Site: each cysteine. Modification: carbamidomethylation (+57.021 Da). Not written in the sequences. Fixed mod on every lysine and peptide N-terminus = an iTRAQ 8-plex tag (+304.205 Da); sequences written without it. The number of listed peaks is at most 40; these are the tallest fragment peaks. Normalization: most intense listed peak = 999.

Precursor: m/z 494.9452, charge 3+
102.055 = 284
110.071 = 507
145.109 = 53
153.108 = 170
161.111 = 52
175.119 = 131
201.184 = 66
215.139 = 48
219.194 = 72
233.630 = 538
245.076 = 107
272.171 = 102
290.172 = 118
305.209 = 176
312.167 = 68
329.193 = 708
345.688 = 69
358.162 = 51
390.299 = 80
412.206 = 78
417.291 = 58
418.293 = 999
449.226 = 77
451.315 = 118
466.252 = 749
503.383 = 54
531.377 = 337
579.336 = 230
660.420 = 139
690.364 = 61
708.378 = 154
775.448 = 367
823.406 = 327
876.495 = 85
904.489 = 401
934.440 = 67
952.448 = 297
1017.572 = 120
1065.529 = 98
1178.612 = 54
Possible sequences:
1. LLEDELHGPR - very high
Molecular formula: C58[13C]7H107N18[15N]O20 | Calculated mass: 1481.8145 Da | Explained intensity: 90% | Bonds covered: 9 of 9 | Protein match: GYF domain-containing protein (PTTT1_LOCUS45594, A0A8J9SV53) | Location: 295-304 | Organism: Phaeodactylum tricornutum | Measured neutral mass: 1481.814 Da
Annotation: immonium E = 102.06 | immonium H = 110.07 | y(1) = 175.12 | y(4)(2+) = 233.63 | ED internal = 245.08 | y(2) = 272.17 | y(5)(2+) = 290.17 | y(3)-17 = 312.17 | y(3) = 329.19 | y(6)-18(2+) = 345.69 | LED internal = 358.16 | a(1) = 390.30 | y(7)(2+) = 412.21 | b(1) = 418.29 | y(4)-17 = 449.23 | y(4) = 466.25 | a(2) = 503.38 | b(2) = 531.38 | y(5) = 579.34 | b(3) = 660.42 | y(6)-18 = 690.36 | y(6) = 708.38 | b(4) = 775.45 | y(7) = 823.41 | a(5) = 876.50 | b(5) = 904.49 | y(8)-18 = 934.44 | y(8) = 952.45 | b(6) = 1017.57 | y(9) = 1065.53

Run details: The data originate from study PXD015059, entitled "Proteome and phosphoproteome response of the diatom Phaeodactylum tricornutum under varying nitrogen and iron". Organism of origin: Phaeodactylum tricornutum. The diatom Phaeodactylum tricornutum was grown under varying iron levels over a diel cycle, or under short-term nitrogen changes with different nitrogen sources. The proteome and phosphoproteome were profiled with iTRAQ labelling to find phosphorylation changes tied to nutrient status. Proteolysis was carried out with trypsin. What were the spectra measured on? LTQ Orbitrap Velos.